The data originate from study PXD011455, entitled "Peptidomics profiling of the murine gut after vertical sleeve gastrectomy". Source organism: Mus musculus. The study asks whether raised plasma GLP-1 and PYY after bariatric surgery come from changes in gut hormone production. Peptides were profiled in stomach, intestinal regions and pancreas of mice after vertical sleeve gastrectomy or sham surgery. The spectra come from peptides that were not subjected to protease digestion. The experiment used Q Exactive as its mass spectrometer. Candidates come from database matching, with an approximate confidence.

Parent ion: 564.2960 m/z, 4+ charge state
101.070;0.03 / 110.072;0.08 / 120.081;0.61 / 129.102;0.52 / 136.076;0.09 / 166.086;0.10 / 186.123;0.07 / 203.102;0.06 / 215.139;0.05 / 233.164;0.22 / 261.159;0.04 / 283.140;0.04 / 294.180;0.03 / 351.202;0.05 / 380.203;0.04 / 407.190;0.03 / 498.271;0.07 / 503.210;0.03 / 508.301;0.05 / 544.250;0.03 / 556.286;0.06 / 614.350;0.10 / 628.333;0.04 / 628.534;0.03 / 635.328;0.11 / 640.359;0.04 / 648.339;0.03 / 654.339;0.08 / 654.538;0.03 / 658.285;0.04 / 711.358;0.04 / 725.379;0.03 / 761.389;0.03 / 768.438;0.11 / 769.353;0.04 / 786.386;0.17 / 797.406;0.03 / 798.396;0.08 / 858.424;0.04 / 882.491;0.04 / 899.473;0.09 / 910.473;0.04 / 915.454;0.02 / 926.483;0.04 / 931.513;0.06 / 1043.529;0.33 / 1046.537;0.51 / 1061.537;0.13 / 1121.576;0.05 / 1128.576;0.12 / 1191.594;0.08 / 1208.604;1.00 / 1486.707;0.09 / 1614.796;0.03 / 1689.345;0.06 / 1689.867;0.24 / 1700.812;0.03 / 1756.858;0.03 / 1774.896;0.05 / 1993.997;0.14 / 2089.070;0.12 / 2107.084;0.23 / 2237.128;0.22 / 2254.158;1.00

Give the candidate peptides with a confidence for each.
FLKNHKYDPGQKYHFGKF (very high, 99%)

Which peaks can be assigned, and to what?
101.070 immonium Q | 110.072 immonium H | 120.081 immonium F | 136.076 immonium Y | 166.086 y1 | 186.123 b3-18^2+ | 233.164 a2 | 261.159 b2 | 283.140 int. PGQ | 294.180 y2 | 351.202 y3 | 380.203 int. KNH | 407.190 int. KYD | 498.271 y4 | 508.301 int. KNHK | 544.250 int. HKYD | 556.286 y9^2+ | 635.328 y5 | 640.359 b5 | 711.358 int. PGQKYH | 798.396 y6 | 926.483 y7 | 931.513 b7 | 1046.537 b8 | 1191.594 y10-17 | 1208.604 y10 | 1486.707 y12 | 1614.796 y13 | 1993.997 y16 | 2089.070 b17 | 2107.084 y17 | 2254.158 prec

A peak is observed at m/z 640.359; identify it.
What appears at m/z 640.359 is b5, namely the first 5 residues (FLKNH), charge 1+.

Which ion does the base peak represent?
m/z 1208.604 is y10: the last 10 residues (PGQKYHFGKF), charge 1+.

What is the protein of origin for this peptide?
Gastricsin (Pgc, Q9D7R7), residues 42 to 59.

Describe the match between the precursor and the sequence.
Taking 564.2944 as the calculated m/z, the error equals +2.9 ppm.